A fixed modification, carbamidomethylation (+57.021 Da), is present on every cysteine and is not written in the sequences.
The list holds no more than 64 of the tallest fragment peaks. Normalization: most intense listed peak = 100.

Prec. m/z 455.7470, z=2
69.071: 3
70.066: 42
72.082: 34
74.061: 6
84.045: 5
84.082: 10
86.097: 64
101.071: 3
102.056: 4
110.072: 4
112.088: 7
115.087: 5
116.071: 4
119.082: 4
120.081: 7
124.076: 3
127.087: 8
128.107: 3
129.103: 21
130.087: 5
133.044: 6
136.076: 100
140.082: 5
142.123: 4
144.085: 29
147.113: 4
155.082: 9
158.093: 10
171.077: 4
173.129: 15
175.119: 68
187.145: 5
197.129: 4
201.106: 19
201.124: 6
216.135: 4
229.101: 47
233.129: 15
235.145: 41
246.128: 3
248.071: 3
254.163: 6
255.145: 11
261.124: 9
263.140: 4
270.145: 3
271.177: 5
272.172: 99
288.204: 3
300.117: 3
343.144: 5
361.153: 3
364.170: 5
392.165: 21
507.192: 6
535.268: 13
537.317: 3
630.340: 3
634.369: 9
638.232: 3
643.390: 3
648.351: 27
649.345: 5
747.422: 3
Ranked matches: {"YVLSCLR": "confident, 98%"}
Mods: only the fixed ones
Error: +5.7 ppm
Explained intensity: 47%
Protein match: Bromodomain-containing protein 2 (BRD2, P25440)
Organism: Homo sapiens
Residues whose order the peaks leave open: S4-C5
Peak identities: 72.082 [immonium V], 86.097 [immonium L/I], 112.088 [immonium R-NH3], 133.044 [immonium C(cam)], 136.076 [immonium Y], 158.093 [y1-NH3], 173.129 [internal LS-CO], 175.119 [y1], 201.124 [internal LS], 235.145 [a2], 248.071 [internal SC], 263.140 [b2], 271.177 [y2-NH3], 288.204 [y2], 343.144 [internal LSC-H2O], 361.153 [internal LSC], 535.268 [y4], 630.340 [y5-H2O], 648.351 [y5], 747.422 [y6]

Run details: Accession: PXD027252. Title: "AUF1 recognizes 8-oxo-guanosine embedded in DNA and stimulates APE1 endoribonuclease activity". Sample origin: Homo sapiens. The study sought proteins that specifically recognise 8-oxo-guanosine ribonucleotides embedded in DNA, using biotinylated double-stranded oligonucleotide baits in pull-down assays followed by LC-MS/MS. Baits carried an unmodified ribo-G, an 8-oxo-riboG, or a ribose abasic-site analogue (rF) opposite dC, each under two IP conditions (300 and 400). The proteins were cleaved with trypsin. Peptides were fragmented with HCD and the spectra were recorded on Q Exactive.